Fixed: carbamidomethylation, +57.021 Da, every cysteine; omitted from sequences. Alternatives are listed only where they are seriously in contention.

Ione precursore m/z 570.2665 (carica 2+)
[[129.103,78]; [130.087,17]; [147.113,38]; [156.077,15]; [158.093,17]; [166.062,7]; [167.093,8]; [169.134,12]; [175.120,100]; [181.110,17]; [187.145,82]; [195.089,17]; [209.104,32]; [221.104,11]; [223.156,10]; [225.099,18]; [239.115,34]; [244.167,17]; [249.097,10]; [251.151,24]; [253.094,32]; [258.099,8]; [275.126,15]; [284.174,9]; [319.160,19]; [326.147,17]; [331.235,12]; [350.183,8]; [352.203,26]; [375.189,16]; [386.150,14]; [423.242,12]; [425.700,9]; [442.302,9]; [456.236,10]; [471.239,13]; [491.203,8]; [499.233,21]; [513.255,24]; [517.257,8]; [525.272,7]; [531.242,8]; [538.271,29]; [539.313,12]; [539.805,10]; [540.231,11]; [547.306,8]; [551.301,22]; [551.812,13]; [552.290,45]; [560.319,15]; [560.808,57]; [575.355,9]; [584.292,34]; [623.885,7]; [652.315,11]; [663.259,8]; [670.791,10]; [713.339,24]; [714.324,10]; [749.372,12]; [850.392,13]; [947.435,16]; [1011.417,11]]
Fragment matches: {"129.103": "y1-H2O", "130.087": "y1-NH3", "147.113": "y1", "531.242": "b5", "538.271": "precursor-CH4SO++", "947.435": "y9-CH4SO", "1011.417": "y9"}
Suggested sequence: KGDTEM(ox)VSEK, 0.90
Mods: oxidation on M6 | Theoretical neutral mass: 1138.5176 Da | Precursor mass error: +0.7 ppm | From protein: Putative IL-4 receptor (LOC127352297, A0A8C4IMX8) | Residues: 161-170 | Order taken from the database: G2-E5, M6-E9

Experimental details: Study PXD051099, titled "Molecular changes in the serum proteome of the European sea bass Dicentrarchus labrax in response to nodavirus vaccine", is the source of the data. The sample was prepared from Dicentrarchus labrax. The sample: material: blood serum. Digestion enzyme: trypsin. Instrument of acquisition: Orbitrap Exploris 480.